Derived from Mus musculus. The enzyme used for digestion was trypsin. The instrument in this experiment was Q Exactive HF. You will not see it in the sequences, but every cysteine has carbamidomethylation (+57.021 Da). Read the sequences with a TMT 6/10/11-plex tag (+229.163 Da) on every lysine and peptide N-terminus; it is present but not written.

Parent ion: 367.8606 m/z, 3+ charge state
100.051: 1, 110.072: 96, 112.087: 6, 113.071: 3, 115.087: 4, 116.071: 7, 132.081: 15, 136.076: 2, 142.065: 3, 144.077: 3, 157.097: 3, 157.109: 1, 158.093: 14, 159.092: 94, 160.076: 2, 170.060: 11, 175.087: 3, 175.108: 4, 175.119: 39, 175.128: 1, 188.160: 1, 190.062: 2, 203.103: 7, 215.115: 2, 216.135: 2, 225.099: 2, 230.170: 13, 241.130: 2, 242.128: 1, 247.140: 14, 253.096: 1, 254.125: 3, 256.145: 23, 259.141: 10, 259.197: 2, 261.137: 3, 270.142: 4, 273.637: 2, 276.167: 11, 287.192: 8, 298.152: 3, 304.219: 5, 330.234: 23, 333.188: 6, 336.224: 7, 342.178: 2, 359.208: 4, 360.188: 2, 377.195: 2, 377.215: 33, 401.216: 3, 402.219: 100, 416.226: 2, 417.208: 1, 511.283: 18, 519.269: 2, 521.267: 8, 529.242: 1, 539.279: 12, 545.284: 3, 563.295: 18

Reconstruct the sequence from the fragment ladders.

The precursor is at m/z 367.8606, its charge is 3+, and its neutral mass is 1100.560 Da.

The y series is read from the C-terminus and starts from water plus a proton (19.018):
y1 175.119: +156.101 = R
y2 276.167: +101.048 = T
y3 377.215: +101.048 = T
y4 563.295: +186.080 = W
Remaining mass between the last y ion and MH+: 538.27 = a gap (residues unknown)

Starting from a proton (1.007), the b series reads from the N-terminus:
b1 287.192: +286.185 = G with the terminal +229.16
b2 402.219: +115.027 = D
b3 539.279: +137.060 = H

The matching peptide is GDHWTTR; 1100.557 Da is its calculated mass.

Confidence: 0.99
Fragment assignments: 175.119: y(1), 276.167: y(2), 377.215: y(3), 563.295: y(4), 287.192: b(1), 402.219: b(2), 539.279: b(3), 270.142: b(3)^2, 157.109: y(1)-18, 158.093: y(1)-17, 259.141: y(2)-17, 359.208: y(3)-18, 360.188: y(3)-17, 545.284: y(4)-18, 273.637: y(4)-17^2, 521.267: b(3)-18, 261.137: b(3)-18^2, 259.197: a(1), 511.283: a(3), 175.108: int TT-28, 203.103: int TT, 225.099: int DH-28, 253.096: int DH, 110.072: imm. H, 112.087: imm. R-17, 159.092: imm. W, 230.170: cleaved tag